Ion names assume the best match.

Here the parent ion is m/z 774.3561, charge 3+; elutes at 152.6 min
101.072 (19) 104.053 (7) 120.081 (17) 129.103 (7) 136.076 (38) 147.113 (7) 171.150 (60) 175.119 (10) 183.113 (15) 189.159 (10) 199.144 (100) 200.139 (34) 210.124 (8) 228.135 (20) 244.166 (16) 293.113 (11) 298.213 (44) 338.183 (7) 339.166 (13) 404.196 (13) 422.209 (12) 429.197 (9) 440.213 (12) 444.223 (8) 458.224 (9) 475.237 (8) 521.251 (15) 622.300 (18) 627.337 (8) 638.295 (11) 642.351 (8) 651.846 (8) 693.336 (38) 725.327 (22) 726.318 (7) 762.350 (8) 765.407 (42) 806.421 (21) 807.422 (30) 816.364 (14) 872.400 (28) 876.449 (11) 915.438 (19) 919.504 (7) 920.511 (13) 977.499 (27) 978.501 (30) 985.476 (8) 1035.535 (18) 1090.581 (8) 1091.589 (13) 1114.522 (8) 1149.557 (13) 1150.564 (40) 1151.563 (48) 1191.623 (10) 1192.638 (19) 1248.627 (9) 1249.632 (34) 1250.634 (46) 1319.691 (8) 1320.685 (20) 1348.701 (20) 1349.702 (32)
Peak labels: 147.11: y1 +K | 244.17: y2 +P | 404.20: y3 +C[Carbamidomethyl] | 475.24: y4 +A | 638.30: y5 +Y | 725.33: y6 +S | 872.40: y7 +F | 985.48: y8 +L | 1114.52: y9 +E | 816.36: b7 | 915.44: b8 +V | 458.22: b8++ | 129.10: y1-H2O | 101.07: Q immonium | 104.05: M immonium | 120.08: F immonium | 136.08: Y immonium
Interpretation: MQK[Carbamidomethyl]GDAQVYEELFSYAC[Carbamidomethyl]PK
Reliability: 55%
Other contenders: [Carbamidomethyl]-MQKGDAQVYEELFSYAC[Carbamidomethyl]PK (15%)
These differ only in where the modification sits.

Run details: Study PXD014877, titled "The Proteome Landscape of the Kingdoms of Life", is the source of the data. Sample details: organism: Gallus gallus; fraction: high-pH fraction 7. The enzyme used for digestion was trypsin. Instrument: Q Exactive, HCD.